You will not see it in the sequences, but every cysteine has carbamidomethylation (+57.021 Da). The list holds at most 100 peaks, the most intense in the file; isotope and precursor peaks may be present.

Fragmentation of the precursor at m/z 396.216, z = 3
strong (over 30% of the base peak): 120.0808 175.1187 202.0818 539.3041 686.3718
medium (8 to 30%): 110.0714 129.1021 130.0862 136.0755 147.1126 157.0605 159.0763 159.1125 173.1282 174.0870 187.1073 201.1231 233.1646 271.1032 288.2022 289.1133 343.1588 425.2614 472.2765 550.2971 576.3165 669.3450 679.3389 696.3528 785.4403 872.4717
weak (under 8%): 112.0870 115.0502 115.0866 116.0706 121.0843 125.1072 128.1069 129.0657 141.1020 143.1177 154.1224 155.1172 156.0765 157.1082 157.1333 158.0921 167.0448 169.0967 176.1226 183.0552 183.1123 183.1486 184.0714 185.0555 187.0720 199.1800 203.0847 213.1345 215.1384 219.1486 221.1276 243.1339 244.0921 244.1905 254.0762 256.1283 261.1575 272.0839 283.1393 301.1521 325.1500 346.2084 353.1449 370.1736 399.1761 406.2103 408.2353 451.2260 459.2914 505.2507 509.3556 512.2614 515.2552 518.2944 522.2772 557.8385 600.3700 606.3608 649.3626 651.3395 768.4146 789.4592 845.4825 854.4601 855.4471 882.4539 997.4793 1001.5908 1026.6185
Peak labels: y5 686.3718; imm F 120.0808; y1 175.1187; y4 539.3041; internal SN 202.0818; y7 872.4717; y6 785.4403; internal SV 187.1073; a2 173.1282; y5-NH3 669.3450; internal SNS-H2O 271.1032; internal SV-CO 159.1125; y2 288.2022; y3 425.2614; imm H 110.0714; internal SNS 289.1133; internal SN-CO 174.0870; b2 201.1231; internal FNH 399.1761; internal SN-H2O 184.0714; y4-NH3 522.2772; y7-H2O 854.4601; y3-NH3 408.2353; y1-NH3 158.0921; internal NSV 301.1521; imm F isotope 121.0843; internal NSV-H2O 283.1393; y7-NH3 855.4471; y3++ 213.1345; y6-NH3 768.4146; imm R-NH3 112.0870; internal SN isotope 203.0847; b2-H2O 183.1123; y1 isotope 176.1226; internal FNHL 512.2614; internal SV-H2O 169.0967; y1-H2O 157.1082
Likeliest peptide: LSNSVFNHLR
Reliability: near certain
Lower-ranked matches: none in contention
Mods: none
Chemical formula: C52H83N17O15
Matched intensity: 62%
Bonds covered: 8 of 9
Observed mass: 1185.626 Da
Residues the ladder does not order: L1-S2

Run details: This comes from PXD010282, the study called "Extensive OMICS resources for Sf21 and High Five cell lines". The study's record names Spodoptera frugiperda and Trichoplusia ni. Sample details: strain: Sf21; material: cells; extract: tryptic peptides, high pH reversed-phase prefractionated; method: MaxQuant Andromeda peak list, HCD FTMS. Proteins were subjected to digestion with trypsin. Fragment peaks have been charge-reduced to 1+ wherever their charge could be determined.